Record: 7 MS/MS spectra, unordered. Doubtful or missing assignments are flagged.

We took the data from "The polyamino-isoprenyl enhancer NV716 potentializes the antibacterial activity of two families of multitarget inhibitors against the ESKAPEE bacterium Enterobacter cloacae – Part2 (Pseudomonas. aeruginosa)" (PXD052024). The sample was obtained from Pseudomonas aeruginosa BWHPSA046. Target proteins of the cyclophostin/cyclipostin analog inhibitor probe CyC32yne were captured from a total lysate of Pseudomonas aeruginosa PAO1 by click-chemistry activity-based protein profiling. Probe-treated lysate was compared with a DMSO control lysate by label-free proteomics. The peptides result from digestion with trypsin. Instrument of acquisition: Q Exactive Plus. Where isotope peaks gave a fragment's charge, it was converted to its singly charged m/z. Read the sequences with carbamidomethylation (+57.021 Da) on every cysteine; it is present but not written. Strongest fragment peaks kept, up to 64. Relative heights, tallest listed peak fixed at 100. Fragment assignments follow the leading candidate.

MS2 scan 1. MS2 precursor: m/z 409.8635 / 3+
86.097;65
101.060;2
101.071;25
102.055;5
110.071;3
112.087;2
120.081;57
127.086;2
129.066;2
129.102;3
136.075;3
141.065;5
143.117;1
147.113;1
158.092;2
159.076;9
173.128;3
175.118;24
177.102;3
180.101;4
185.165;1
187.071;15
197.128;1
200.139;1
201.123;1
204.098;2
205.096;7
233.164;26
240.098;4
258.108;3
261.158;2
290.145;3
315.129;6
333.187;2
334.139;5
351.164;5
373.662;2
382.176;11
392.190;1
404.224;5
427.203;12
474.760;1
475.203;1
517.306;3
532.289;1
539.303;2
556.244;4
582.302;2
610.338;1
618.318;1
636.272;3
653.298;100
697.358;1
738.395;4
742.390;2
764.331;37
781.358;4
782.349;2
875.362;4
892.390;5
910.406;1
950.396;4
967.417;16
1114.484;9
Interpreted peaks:
175.118,y1 +R
290.145,y2 +D
427.203,y3 +H
556.244,y4 +E
653.298,y5 +P
781.358,y6 +Q
910.406,y7 +E
967.417,y8 +G
1114.484,y9 +F
261.158,b2 +LF
158.092,y1-NH3
636.272,y5-NH3
764.331,y6-NH3
382.176,y6-H2O++
892.390,y7-H2O
950.396,y8-NH3
475.203,y8-H2O++
233.164,a2
159.076,int. GE-CO
177.102,int. FG-CO
187.071,int. GE
205.096,int. FG
240.098,int. EQ-H2O
258.108,int. EQ
315.129,int. GEQ
334.139,int. FGE
86.097,imm L/I
101.071,imm Q
102.055,imm E
110.071,imm H
112.087,imm R-NH3
120.081,imm F
Interpretation: LFGEQPEHDR (secure)

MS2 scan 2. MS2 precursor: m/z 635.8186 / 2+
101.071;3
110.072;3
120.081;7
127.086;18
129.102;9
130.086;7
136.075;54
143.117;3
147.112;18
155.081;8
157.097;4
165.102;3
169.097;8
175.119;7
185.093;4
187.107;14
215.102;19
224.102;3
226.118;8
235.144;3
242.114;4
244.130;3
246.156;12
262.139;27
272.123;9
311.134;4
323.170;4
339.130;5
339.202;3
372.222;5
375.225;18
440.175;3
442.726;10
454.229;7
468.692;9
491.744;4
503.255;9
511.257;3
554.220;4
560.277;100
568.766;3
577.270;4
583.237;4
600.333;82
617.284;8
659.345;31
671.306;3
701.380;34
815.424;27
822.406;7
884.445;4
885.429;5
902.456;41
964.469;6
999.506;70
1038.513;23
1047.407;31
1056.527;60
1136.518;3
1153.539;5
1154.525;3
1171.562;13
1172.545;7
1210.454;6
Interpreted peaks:
147.112,y1 +K
262.139,y2 +D
375.225,y3 +L
600.333,y5 +PQ
701.380,y6 +T
815.424,y7 +N
902.456,y8 +S
999.506,y9 +P
1056.527,y10 +G
1171.562,y11 +D
215.102,b2 +VD
272.123,b3 +G
129.102,y1-H2O
130.086,y1-NH3
884.445,y8-H2O
885.429,y8-NH3
442.726,y8-H2O++
491.744,y9-NH3++
1038.513,y10-H2O
1153.539,y11-H2O
1154.525,y11-NH3
187.107,a2
244.130,a3
127.086,int. GP-CO
155.081,int. GP
157.097,int. PS-CO
185.093,int. PS
224.102,int. GPS-H2O
226.118,int. PQ
242.114,int. GPS
339.202,int. PQL
454.229,int. PQLD
101.071,imm Q
Interpretation: VDGPSNTPQLDK (secure)

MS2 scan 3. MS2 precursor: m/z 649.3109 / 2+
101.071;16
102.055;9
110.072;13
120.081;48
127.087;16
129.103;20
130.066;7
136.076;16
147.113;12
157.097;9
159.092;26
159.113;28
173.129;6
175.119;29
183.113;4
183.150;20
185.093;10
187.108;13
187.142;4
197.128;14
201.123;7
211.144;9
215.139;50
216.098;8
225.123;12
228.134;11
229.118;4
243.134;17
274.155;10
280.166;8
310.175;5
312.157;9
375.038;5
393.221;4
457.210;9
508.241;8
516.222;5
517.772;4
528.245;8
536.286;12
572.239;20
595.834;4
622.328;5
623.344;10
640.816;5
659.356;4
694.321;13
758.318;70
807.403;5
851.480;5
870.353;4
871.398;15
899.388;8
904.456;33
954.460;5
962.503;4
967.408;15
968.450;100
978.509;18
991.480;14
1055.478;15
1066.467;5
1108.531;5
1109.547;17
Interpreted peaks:
147.113,y1 +K
310.175,y2 +Y
457.210,y3 +M[Oxidation]
572.239,y4 +D
758.318,y5 +W
871.398,y6 +L
968.450,y7 +P
1055.478,y8 +S
528.245,y8++
243.134,b2 +EL
129.103,y1-H2O
508.241,y4-CH4SO
694.321,y5-CH4SO
807.403,y6-CH4SO
904.456,y7-CH4SO
991.480,y8-CH4SO
225.123,b2-H2O
312.157,b3-H2O
102.055,a1
215.139,a2
157.097,int. SP-CO
173.129,int. LS-CO
183.113,int. LS-H2O
183.150,int. PL-CO
185.093,int. SP
201.123,int. LS
211.144,int. PL
136.076,imm Y
159.092,imm W
Interpretation: ELSPLWDM[Oxidation]YK (secure)

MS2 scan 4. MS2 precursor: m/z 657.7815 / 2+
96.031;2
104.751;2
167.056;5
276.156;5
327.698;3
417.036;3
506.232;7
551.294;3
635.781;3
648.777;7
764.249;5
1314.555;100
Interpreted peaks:
551.294,y4
506.232,y8++
764.249,b7
648.777,parent-H2O++
1314.555,parent
Interpretation: STDEESDGYRR (uncertain)

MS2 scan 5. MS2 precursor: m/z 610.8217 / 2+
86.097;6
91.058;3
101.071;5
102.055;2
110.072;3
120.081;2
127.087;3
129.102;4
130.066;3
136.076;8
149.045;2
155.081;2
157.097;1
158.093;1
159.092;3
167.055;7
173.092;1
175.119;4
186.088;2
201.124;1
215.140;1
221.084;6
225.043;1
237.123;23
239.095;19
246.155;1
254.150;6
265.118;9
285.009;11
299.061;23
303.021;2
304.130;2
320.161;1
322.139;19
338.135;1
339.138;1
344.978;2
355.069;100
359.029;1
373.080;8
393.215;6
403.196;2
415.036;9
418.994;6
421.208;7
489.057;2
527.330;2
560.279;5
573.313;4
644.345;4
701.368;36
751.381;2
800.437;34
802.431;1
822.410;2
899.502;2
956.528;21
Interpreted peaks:
175.119,y1 +R
573.313,y6
644.345,y7 +A
701.368,y8 +G
800.437,y9 +V
899.502,y10 +V
956.528,y11 +G
265.118,b2 +TY
322.139,b3 +G
421.208,b4 +V
158.093,y1-NH3
304.130,b3-H2O
403.196,b4-H2O
237.123,a2
393.215,a4
186.088,int. GAG
320.161,int. YGV
101.071,imm Q
136.076,imm Y
Interpretation: TYGVVGAGQVGGR (secure)

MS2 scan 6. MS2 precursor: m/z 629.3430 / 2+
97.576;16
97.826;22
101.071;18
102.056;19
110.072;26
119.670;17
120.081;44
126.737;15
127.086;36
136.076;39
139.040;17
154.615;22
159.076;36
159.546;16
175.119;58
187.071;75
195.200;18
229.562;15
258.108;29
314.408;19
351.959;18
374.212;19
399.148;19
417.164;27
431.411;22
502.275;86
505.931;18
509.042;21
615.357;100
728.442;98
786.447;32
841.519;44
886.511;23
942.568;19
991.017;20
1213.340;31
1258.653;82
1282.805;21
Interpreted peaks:
175.119,y1 +R
374.212,y3 +QA
502.275,y4 +Q
615.357,y5 +L
728.442,y6 +L
841.519,y7 +L
942.568,y8 +T
187.071,b2 +DA
417.164,b4 +ET
399.148,b4-H2O
159.076,a2
101.071,imm Q
102.056,imm E
Interpretation: DAETLLLQQAR (secure)

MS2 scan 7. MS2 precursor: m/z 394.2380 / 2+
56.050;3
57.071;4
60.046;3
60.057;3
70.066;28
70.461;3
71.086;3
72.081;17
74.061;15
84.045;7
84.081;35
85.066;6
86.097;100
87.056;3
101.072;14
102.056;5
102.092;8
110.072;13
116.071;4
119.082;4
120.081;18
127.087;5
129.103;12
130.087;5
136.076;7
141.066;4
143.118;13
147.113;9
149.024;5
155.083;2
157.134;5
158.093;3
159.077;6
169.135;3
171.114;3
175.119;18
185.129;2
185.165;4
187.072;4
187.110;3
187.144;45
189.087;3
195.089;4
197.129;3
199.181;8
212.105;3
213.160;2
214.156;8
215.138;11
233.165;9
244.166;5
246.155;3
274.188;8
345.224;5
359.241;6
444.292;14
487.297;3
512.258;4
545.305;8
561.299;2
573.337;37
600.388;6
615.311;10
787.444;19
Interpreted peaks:
175.119,y1 +R
246.155,y2 +A
345.224,y3 +V
444.292,y4 +V
573.337,y5 +E
215.138,b2 +TL
158.093,y1-NH3
197.129,b2-H2O
74.061,a1
187.144,a2
143.118,int. VA-CO
171.114,int. VA
72.081,imm V
84.045,imm E-H2O
86.097,imm L/I
102.056,imm E
Interpretation: TLEVVAR (secure)